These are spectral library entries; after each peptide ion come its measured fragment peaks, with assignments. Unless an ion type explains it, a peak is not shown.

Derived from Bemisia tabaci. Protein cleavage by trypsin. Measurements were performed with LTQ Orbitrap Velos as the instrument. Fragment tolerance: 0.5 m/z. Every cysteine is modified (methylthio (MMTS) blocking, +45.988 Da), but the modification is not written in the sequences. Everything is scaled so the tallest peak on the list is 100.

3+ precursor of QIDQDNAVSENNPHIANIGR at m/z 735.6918
439.6,16 [y(8)^2] 530.2,15 [y(5)] 531.3,4 [y(5) 13C]
553.5,14 [y(10)^2] 582.2,8 [b(5)-H2O] 643.5,13 [y(6)]
644.4,7 [y(6) 13C] 655.6,12 [y(18)^3 or b(12)-H2O^2] 661.5,100 [y(12)^2]
697.3,12 [b(6)-NH3] 711.1,49 [y(13)^2] 746.5,11 [y(14)^2]
767.2,3 [b(7)-H2O] 768.3,26 [b(7)-NH3] 769.3,10 [b(7)-NH3 13C]
803.6,34 [y(15)^2] 829.6,9 [b(15)-H2O^2] 861.1,31 [y(16)^2]
866.3,6 [b(8)-H2O] 867.3,10 [b(8)-NH3] 868.3,4 [b(8)-NH3 13C]
877.4,14 [y(8)] 878.5,5 [y(8) 13C] 925.0,9 [y(17)^2]
982.6,55 [y(18)^2]
Probability correct: 0.99

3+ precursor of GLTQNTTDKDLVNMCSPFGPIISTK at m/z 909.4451
480.4,9 [b(9)^2 or y(9)^2] 644.0,9 [b(12)^2] 658.4,10 [y(6)]
701.0,16 [b(13)^2] 715.5,23 [y(7)] 716.6,11 [y(7) 13C]
766.5,50 [b(14)^2] 827.1,9 [y(15)^2] 840.7,15 [b(15)^2]
884.5,65 [y(16)^2 or b(16)^2] 959.4,100 [y(9) or b(9)] 1035.1,14 [b(19)^2]
1046.4,46 [y(10)] 1047.6,18 [y(10) 13C] 1140.1,15 [b(21)^2]
1187.7,32 [b(11) or b(22)-H2O^2] 1195.5,49 [y(11)] 1196.6,82 [b(22)^2]
1286.5,13 [b(12)] 1290.6,10 [b(24)^2] 1326.5,9 [y(12)]
Probability correct: 0.99

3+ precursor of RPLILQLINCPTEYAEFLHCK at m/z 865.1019
418.0,46 [b(7)^2] 605.7,55 [b(10)^2] 692.5,96 [y(11)^2]
721.5,59 [b(6)] 722.5,32 [b(6) 13C] 767.0,74 [y(12)^2 or b(19)^3]
822.4,62 [y(6)] 834.5,100 [b(7)] 835.4,42 [b(7) 13C]
893.3,87 [y(7)] 894.5,43 [y(7) 13C] 930.6,41 [b(8)-NH3]
947.5,83 [b(8)] 948.5,40 [b(8) 13C] 951.2,39 [b(16)^2]
1015.6,32 [b(17)-H2O^2] 1024.2,85 [b(17)^2] 1056.3,82 [y(8)]
1061.6,73 [b(9)] 1062.6,52 [b(9) 13C] 1081.2,38 [b(18)^2]
1149.8,62 [b(19)^2] 1210.6,76 [b(10)] 1211.6,55 [b(10) 13C]
1383.4,67 [y(11)] 1384.4,57 [y(11) 13C]
Probability correct: 0.99